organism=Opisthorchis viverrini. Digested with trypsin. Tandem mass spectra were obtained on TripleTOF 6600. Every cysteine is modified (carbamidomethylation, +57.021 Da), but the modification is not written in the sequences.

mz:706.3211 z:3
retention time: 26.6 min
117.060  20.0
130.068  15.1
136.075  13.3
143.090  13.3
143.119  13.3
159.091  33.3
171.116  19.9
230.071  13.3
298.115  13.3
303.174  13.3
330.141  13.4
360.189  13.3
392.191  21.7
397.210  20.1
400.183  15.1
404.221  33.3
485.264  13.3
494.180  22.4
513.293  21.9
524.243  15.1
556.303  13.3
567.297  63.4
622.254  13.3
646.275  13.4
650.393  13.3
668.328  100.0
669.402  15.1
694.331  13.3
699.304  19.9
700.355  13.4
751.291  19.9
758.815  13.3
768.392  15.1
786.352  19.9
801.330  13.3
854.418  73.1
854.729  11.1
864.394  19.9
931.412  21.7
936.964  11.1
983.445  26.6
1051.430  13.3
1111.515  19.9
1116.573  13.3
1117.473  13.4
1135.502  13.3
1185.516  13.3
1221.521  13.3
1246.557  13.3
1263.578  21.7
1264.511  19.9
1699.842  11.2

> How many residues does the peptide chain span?
Residues: 18.

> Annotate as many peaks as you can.
y2	303.174
y3	404.221
y4	567.297
y5	668.328
y6	854.418
y7	983.445
y8	1111.515
b2	171.116
b4	400.183
b7	699.304
b8	786.352
b12	1263.578
y12-NH3(2+)	758.815
b9-H2O	931.412
b11-NH3	1117.473
b12-NH3	1246.557
a2	143.119
Imm-Y	136.075
Imm-W	159.091

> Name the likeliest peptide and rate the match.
{"AVNDLADSYGQEWTYTQR": 0.99}

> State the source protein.
Na(+)/K(+)-exchanging ATPase (T265_14207, A0A074ZE69), residues 963 to 980; it is shared, with other genes numbering 1.

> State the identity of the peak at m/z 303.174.
m/z: 303.174 | Ion: y2 | Description: the last 2 residues (QR), charge 1+

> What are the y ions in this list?
y2, y3, y4, y5, y6, y7 and y8.

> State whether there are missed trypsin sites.
Zero missed sites.